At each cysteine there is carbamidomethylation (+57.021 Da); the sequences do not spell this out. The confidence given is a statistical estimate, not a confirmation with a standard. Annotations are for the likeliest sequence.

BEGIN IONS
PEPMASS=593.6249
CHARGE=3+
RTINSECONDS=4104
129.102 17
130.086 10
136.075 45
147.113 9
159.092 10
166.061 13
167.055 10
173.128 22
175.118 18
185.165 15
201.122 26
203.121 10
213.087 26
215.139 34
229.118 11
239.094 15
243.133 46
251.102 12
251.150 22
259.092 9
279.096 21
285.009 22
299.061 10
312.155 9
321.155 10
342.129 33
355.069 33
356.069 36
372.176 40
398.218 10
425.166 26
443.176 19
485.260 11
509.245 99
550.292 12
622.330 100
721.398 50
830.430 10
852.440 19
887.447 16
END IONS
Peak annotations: y1+ = 175.118, y4+ = 509.245, y5+ = 622.330, y6+ = 721.398, y7+ = 852.440, b2+ = 243.133, b3+ = 372.176, b4+ = 485.260, y2-NH3+ = 321.155, a2+ = 215.139, int. PD = 213.087, int. EE = 259.092, int. PDE = 342.129, int. PDET = 443.176, imm(Y) = 136.075
Potential peptides: {"IEEIPDETMVIGNYR": 0.99}
Error: -1.6 ppm | Explained intensity: 58% | Bond coverage: 8 of 14 | Order not shown by the fragments: I1-E2, P5-T8, G12-Y14

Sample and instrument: organism=Homo sapiens. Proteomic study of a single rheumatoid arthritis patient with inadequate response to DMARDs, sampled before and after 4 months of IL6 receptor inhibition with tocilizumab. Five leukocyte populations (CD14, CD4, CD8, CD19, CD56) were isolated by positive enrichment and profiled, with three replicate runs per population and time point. Leukocyte subsets isolated from blood by positive magnetic enrichment of CD14, CD4, CD8, CD19 and CD56; quantitative proteome analysis by LC-MS/MS on a Q Exactive. Recorded for this sample: clinical group: rheumatoid arthritis; material: CD14+ monocytes; treatment: tocilizumab; time: 4 months; method: LC-MS/MS Q Exactive. The fragmentation method was HCD.